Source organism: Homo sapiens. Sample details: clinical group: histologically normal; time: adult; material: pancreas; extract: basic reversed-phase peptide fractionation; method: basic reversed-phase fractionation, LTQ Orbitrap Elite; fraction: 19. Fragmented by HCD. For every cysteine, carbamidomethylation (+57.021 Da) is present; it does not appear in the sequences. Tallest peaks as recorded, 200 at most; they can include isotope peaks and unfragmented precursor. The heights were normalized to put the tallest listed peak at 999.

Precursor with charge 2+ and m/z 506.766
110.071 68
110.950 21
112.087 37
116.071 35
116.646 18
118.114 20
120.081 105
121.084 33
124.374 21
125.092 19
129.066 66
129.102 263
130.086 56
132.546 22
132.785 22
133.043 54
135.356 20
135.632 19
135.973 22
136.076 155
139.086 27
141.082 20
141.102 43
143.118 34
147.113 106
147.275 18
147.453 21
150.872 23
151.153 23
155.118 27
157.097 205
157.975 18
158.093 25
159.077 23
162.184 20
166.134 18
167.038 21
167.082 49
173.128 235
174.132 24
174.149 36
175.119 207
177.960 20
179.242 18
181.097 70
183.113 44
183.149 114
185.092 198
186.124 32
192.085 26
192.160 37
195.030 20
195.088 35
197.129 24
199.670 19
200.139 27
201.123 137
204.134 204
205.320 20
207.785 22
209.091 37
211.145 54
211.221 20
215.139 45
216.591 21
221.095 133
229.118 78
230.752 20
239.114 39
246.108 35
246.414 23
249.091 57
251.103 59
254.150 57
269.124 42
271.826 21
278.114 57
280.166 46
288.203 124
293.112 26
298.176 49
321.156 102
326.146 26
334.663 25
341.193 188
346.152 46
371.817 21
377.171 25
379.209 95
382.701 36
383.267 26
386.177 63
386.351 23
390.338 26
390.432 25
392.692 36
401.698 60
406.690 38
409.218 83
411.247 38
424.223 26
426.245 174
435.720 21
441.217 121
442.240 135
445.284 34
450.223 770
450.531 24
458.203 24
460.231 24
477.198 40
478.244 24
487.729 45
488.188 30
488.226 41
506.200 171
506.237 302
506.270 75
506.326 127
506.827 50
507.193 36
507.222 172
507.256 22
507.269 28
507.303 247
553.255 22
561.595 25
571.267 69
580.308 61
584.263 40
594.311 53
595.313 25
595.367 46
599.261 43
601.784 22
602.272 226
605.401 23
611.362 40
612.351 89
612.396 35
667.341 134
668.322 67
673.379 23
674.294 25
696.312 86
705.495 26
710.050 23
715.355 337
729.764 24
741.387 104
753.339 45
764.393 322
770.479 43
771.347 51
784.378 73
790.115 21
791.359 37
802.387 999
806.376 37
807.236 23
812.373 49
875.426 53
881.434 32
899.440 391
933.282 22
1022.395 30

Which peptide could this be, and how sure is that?
1) IPSLCTHGK	99%

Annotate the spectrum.
147.113,y1
204.134,y2
341.193,y3
442.240,y4
602.272,y5
715.355,y6
802.387,y7
401.698,y7^2+
899.440,y8
450.223,y8^2+
211.145,b2
298.176,b3
129.102,y1-H2O
130.086,y1-NH3
186.124,y2-H2O
584.263,y5-H2O
784.378,y7-H2O
392.692,y7-H2O^2+
881.434,y8-H2O
441.217,y8-H2O^2+
280.166,b3-H2O
183.149,a2
157.097,int. PS-CO
167.082,int. PS-H2O
173.128,int. SL-CO
183.113,int. SL-H2O
185.092,int. PS
195.088,int. HG
201.123,int. SL
239.114,int. TH
458.203,int. PSLC
696.312,int. PSLCTH
110.071,imm. H
133.043,imm. C(cam)
174.132,int. SL-CO iso1

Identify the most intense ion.
mz=802.387; ion=y7; description=the last 7 residues (SLCTHGK), charge 1+

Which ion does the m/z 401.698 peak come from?
The signal at m/z 401.698 is annotated y7^2+: the last 7 residues (SLCTHGK), charge 2+.